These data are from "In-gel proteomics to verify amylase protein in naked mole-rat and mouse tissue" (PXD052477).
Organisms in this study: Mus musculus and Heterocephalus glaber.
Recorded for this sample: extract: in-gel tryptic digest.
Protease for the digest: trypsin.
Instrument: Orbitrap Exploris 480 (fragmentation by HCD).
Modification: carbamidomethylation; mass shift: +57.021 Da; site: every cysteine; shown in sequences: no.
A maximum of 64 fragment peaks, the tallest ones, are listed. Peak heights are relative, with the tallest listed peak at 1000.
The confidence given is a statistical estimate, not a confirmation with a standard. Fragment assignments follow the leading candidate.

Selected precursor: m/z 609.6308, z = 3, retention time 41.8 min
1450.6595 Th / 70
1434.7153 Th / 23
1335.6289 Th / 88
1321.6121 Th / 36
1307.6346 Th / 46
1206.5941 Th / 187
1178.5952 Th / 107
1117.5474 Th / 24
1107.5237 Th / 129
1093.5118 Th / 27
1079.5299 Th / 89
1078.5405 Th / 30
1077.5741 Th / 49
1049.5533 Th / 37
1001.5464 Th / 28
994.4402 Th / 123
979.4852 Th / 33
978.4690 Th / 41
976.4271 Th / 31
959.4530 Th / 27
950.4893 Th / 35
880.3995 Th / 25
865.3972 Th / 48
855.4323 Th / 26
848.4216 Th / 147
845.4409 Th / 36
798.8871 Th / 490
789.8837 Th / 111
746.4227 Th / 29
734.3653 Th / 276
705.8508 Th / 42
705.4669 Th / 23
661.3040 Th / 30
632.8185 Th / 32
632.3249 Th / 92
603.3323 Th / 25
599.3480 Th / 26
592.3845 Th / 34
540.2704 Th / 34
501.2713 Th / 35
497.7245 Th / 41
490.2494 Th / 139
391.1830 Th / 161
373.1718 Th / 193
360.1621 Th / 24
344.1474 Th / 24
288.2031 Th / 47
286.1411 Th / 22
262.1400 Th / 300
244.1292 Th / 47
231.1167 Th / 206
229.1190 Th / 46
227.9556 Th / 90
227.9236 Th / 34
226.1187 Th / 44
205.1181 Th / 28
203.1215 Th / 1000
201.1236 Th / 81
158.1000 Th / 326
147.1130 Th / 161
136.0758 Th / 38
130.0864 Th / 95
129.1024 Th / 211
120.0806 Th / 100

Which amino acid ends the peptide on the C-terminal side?
Residue: lysine (K).

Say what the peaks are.
ion	m/z
y1 +K	147.11
y2 +D	262.14
y3 +E	391.18
y4 +V	490.25
y5 +I	603.33
y8 +GAN	845.44
y9 +R	1001.55
y9(2+)	501.27
y11(2+) +FD	632.32
y12(2+) +F	705.85
y13(2+) +G	734.37
y14(2+) +E	798.89
y15(2+) +V	848.42
b2 +MV	231.12
b3 +E	360.16
y1-H2O	129.10
y1-NH3	130.09
y2-H2O	244.13
y3-H2O	373.17
y14-H2O(2+)	789.88
a2	203.12
int VE-CO	201.12
int VE	229.12
int VEG	286.14
int VED	344.15
imm. F	120.08

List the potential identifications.
MVEGFFDRGANIVEDK 99%

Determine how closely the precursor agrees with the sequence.
The mass error is +2.0 ppm, as the calculated m/z is 609.6296.

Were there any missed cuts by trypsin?
The sequence shows 1: after R8.

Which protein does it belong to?
Glutamate dehydrogenase 1, mitochondrial (GLUD1, A0A0P6J7T9, Heterocephalus glaber), residues 65 to 80; it is shared, with other genes numbering 1.